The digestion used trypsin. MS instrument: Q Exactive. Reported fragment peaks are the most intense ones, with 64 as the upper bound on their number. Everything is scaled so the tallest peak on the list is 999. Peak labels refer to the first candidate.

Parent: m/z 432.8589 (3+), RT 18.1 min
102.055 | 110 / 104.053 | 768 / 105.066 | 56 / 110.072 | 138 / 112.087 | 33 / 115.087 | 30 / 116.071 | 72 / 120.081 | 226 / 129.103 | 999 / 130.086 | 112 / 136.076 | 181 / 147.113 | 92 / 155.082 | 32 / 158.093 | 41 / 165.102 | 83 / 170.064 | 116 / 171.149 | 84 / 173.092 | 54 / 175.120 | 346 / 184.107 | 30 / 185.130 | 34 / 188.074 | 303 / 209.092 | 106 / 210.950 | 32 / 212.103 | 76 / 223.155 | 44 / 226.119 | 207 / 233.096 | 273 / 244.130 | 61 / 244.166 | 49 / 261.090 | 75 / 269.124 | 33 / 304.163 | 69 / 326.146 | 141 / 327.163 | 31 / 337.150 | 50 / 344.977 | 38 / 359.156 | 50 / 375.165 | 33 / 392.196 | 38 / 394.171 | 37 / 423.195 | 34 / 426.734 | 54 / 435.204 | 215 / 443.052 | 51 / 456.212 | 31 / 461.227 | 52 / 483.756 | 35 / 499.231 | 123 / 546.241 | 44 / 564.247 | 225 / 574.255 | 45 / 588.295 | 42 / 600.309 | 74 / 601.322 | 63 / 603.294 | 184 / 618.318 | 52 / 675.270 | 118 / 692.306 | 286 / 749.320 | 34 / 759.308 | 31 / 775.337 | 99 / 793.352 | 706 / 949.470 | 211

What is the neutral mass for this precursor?
It comes to 1295.555 Da, via (m/z − 1.00728) × 3.

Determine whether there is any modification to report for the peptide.
No, there is none to report.

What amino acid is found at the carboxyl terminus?
Arginine (R)

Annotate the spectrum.
102.055 → E immonium
104.053 → M immonium
112.087 → R-NH3 immonium
158.093 → y1-NH3
175.120 → y1
233.096 → a2
244.130 → internal DK
261.090 → b2
304.163 → y2
359.156 → internal TQE
435.204 → y3
461.227 → y7^2
546.241 → y4-H2O
564.247 → y4
574.255 → y9-H2O^2
692.306 → y5
775.337 → y6-H2O
793.352 → y6

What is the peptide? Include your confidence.
- MEDKTQEMER, probability 0.99

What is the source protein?
Magnesium transporter MgtE (HMPREF9195_00181, A0AA87THP4, Treponema medium), residues 1 to 10.

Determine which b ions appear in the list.
b2.

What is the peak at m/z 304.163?
The peak at m/z 304.163 comes from y2, that is, the last 2 residues (ER), charge 1+.

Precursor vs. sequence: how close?
Using the theoretical m/z of 432.8568, one obtains an error of +4.8 ppm.